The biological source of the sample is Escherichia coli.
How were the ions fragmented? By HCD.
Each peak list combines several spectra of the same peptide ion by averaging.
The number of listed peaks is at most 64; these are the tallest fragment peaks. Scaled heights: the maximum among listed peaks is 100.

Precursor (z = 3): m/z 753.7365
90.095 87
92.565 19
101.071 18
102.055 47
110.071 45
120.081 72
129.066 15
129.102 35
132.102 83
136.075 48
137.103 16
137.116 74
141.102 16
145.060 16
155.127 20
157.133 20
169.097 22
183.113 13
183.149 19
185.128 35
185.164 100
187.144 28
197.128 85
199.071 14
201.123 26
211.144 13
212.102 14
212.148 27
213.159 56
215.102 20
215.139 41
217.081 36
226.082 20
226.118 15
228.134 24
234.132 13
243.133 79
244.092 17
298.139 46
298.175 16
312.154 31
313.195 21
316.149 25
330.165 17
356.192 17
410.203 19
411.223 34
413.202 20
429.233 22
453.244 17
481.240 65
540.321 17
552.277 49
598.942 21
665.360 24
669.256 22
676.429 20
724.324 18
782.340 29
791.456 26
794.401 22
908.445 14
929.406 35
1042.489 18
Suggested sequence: SGGTDNHLFLVDLVDK[+8.0142]NLTGK[+8.0142]
Conf.: very strong
Lower-ranked matches: none
Bond coverage: 11 of 20; Source protein: Serine hydroxymethyltransferase (glyA, P0A825); Order taken from the database: S1-G2, G3-H7, V11-V14, N17-L18
Labelled peaks: 155.13: y1+; 212.15: y2+; 313.20: y3+; 540.32: y5+; 676.43: y6+; 791.46: y7+; 145.06: b2+; 669.26: b7+; 782.34: b8+; 929.41: b9+; 1042.49: b10+; 137.12: y1-H2O+; 110.07: imm. H; 120.08: imm. F